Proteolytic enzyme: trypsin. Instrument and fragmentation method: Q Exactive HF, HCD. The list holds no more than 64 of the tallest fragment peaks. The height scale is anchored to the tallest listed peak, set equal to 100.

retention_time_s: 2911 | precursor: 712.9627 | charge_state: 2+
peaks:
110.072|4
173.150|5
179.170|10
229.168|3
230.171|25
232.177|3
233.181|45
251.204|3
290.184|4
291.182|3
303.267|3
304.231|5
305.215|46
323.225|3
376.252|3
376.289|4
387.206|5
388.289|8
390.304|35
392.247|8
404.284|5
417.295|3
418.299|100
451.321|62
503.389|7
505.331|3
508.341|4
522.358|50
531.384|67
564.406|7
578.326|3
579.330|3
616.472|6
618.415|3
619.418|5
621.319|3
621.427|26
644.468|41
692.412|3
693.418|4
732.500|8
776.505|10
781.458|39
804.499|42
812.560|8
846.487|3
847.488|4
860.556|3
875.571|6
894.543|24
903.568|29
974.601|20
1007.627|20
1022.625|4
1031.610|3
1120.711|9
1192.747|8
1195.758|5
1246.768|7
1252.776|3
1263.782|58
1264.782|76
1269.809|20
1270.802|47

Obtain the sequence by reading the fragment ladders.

Since the precursor at m/z 712.9627 has charge 2+, its neutral mass is 1423.911 Da.

Series: y; read from: C-terminus; start: water plus a proton (19.018):
y1 451.321: +432.303 = K(+304.21)
y2 522.358: +71.037 = A
y3 621.427: +99.069 = V
y4 781.458: +160.031 = C(+57.02)
y5 894.543: +113.085 = L/I
y6 1007.627: +113.084 = L/I
From the last y ion to the intact peptide (MH+): 417.29 = L/I with the terminal +304.21

b-ion ladder, read starting at the N-terminus, from a single proton (1.007):
b1 418.299: +417.292 = L/I with the terminal +304.21
b2 531.384: +113.085 = L/I
b3 644.468: +113.084 = L/I
b4 804.499: +160.031 = C(+57.02)
b5 903.568: +99.069 = V
b6 974.601: +71.033 = A
End of the b ladder to MH+ - H2O: 432.31 = K(+304.21)

The matching peptide is (tmtpro)-LLLC(cam)VAK(tmtpro); 1423.908 Da is its calculated mass. The masses do not tell L from I, so that choice is not read from the ladders.

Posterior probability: 0.99
Peak assignments: 418.299 = b1; 531.384 = b2; 451.321 = y1; 522.358 = y2; 305.215 = whole tag; 804.499 = b4; 644.468 = b3; 781.458 = y4; 390.304 = a1; 903.568 = b5; 621.427 = y3; 894.543 = y5; 1007.627 = y6; 974.601 = b6; 776.505 = a4; 503.389 = a2; 616.472 = a3; 875.571 = a5; 387.206 = internal LLC(cam); 505.331 = y2-NH3